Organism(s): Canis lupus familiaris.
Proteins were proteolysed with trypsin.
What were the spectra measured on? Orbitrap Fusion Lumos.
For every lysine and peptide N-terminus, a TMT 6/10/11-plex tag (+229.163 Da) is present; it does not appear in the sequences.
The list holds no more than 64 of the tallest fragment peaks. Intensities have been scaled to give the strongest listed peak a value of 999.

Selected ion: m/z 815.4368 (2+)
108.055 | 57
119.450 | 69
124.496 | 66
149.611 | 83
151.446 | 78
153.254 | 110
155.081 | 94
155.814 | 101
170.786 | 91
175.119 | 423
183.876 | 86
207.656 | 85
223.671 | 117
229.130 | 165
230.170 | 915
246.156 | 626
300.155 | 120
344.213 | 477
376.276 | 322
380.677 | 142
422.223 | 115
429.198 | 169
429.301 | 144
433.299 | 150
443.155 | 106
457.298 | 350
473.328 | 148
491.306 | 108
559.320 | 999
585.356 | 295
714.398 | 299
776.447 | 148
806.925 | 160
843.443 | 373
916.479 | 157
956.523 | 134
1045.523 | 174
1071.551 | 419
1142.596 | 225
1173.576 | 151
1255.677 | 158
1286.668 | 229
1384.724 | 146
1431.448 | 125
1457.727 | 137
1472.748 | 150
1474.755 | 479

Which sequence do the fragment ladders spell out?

The uncharged mass of the precursor at m/z 815.4368 (2+) is 1628.859 Da.

y ladder, read from the C-terminal end, beginning with water plus a proton (19.018):
y1 175.119: +156.101 = R
y2 246.156: +71.037 = A
y(n) 559.320: +313.164 = a gap, left open
y(n) 916.479: +357.159 = a gap, left open
y(n) 1045.523: +129.044 = E
y(n) 1173.576: +128.053 = Q
y(n) 1286.668: +113.092 = L/I
Gap from the last y ion to MH+: 343.20 = N with the terminal +229.16

b series, N-terminal residue first, counted from a proton (1.007):
b1 344.213: +343.206 = N with the terminal +229.16
b2 457.298: +113.085 = L/I
b3 585.356: +128.058 = Q
b4 714.398: +129.042 = E
b5 843.443: +129.045 = E
b6 956.523: +113.080 = L/I
b7 1071.551: +115.028 = D
b8 1142.596: +71.045 = A
b9 1255.677: +113.081 = L/I
b10 1384.724: +129.047 = E
The last b ion falls 227.13 short of MH+ minus water, which corresponds to possibly A + R, or L/I + N, or Q + V (order not shown)

Spectrum assigned to NLQEEIDALEAR (calc. 1628.857 Da). Note that the steps do not separate L from I.

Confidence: firm
Peak assignments:
| m/z | ion |
|---|---|
| 175.119 | y_1 |
| 229.130 | y_2-NH3 |
| 230.170 | tag ion |
| 246.156 | y_2 |
| 300.155 | int. IDA |
| 344.213 | b_1 |
| 429.198 | int. EIDA |
| 429.301 | a_2 |
| 457.298 | b_2 |
| 559.320 | y_5 |
| 585.356 | b_3 |
| 714.398 | b_4 |
| 806.925 | precursor-NH3++ |
| 843.443 | b_5 |
| 916.479 | y_8 |
| 956.523 | b_6 |
| 1045.523 | y_9 |
| 1071.551 | b_7 |
| 1142.596 | b_8 |
| 1173.576 | y_10 |
| 1255.677 | b_9 |
| 1286.668 | y_11 |
| 1384.724 | b_10 |